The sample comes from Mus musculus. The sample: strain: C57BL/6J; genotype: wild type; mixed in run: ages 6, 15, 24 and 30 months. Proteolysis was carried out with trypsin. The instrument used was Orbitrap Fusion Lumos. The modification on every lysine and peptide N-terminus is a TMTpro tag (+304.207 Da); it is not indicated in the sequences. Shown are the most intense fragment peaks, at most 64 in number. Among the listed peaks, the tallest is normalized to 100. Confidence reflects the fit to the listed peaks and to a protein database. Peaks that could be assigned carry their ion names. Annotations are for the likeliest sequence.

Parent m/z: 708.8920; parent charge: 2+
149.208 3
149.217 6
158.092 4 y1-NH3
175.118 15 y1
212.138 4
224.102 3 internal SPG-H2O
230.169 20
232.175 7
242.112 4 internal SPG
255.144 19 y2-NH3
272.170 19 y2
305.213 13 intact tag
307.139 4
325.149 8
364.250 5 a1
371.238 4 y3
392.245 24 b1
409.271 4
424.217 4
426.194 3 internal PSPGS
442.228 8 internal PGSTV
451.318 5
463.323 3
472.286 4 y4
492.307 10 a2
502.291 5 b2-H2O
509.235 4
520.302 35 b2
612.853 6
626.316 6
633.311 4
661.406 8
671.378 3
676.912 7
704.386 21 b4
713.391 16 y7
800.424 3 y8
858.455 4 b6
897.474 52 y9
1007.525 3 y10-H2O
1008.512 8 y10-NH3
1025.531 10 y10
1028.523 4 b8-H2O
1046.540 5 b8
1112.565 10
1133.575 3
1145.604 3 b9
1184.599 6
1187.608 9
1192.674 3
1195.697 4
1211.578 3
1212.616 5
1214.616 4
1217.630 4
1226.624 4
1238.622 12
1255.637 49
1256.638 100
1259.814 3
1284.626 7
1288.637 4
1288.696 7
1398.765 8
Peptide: SQPSPGSTVPR (confident)
Chemical formula: C54[13C]7H102N16[15N]2O20; Mass error: +0.1 ppm; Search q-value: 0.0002; Source protein: Fibronectin type III domain-containing protein 1 (Fndc1, A0A6I8MWX0); Location: 953-963; Taxon: Mus musculus; Neutral mass: 1415.769 Da; Order taken from the database: P5-G6